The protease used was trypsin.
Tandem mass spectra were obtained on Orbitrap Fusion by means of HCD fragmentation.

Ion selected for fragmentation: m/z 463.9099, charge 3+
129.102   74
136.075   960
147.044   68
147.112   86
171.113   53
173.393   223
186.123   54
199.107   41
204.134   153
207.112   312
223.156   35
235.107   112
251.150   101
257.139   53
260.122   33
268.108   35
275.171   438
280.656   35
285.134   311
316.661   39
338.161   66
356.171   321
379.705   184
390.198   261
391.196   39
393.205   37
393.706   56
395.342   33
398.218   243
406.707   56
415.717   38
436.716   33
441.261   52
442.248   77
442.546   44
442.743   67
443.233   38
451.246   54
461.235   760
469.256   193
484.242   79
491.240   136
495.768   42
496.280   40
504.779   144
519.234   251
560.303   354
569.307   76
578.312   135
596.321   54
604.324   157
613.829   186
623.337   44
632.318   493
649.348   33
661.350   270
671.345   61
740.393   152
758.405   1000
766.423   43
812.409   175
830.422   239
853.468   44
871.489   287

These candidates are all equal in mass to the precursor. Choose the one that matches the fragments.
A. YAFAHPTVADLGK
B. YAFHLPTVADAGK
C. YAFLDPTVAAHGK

B; YAFHLPTVADAGK.

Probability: 99%
Assigned peaks: 129.102 = y1-H2O, 136.075 = imm(Y), 147.112 = y1, 171.113 = int(VA), 186.123 = y2-H2O, 199.107 = int(PT), 204.134 = y2, 207.112 = a2, 223.156 = int(HL-CO), 235.107 = b2, 251.150 = int(HL), 257.139 = int(FH-CO), 260.122 = b4^2+, 275.171 = y3, 280.656 = y6^2+, 285.134 = int(FH), 316.661 = b5^2+, 356.171 = int(AFH), 379.705 = y8^2+, 390.198 = y4, 398.218 = int(FHL), 406.707 = b7-H2O^2+, 415.717 = b7^2+, 461.235 = y5, 469.256 = int(AFHL), 484.242 = int(PTVAD), 491.240 = a4, 495.768 = y10-H2O^2+, 504.779 = y10^2+, 519.234 = b4, 560.303 = y6, 569.307 = y11-H2O^2+, 578.312 = y11^2+, 604.324 = a5, 613.829 = y12^2+, 632.318 = b5, 661.350 = y7, 740.393 = y8-H2O, 758.405 = y8, 812.409 = b7-H2O, 830.422 = b7, 871.489 = y9